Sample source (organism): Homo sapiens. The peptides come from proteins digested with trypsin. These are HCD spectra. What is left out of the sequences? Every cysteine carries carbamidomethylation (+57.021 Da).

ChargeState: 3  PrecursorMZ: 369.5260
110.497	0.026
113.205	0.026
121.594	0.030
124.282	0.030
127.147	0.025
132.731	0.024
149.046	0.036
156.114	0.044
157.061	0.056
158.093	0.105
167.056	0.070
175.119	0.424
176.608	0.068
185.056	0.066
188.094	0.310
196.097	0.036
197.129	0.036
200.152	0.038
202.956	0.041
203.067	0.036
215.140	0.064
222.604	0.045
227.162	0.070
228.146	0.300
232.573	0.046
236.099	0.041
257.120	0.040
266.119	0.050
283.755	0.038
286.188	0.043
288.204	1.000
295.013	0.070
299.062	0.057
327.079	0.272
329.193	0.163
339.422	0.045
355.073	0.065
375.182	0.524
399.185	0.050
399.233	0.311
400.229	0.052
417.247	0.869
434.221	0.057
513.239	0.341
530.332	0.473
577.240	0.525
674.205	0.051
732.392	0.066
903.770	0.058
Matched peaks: y1-NH3 158.093; y1 175.119; internal SD-H2O 185.056; b3^2 188.094; a2 200.152; internal SD 203.067; b4-H2O^2 222.604; b2 228.146; y2 288.204; b3 375.182; y3-H2O 399.233; y3 417.247; b5-CH4SO 513.239; y4 530.332; b5 577.240; y6 732.392
Top candidate: RAM(ox)SDLELR, probability 99%
PTMs: oxidation on M3
Calculated monoisotopic mass: 1105.5550 Da
Mass error: +1.1 ppm
Cleavages seen: 6 of 8
Source protein: Vasopressin-neurophysin 2-copeptin (AVP, P01185)
Protein positions: 31-39
Measured neutral mass: 1105.556 Da
Residues the ladder does not order: R1-A2, S4-D5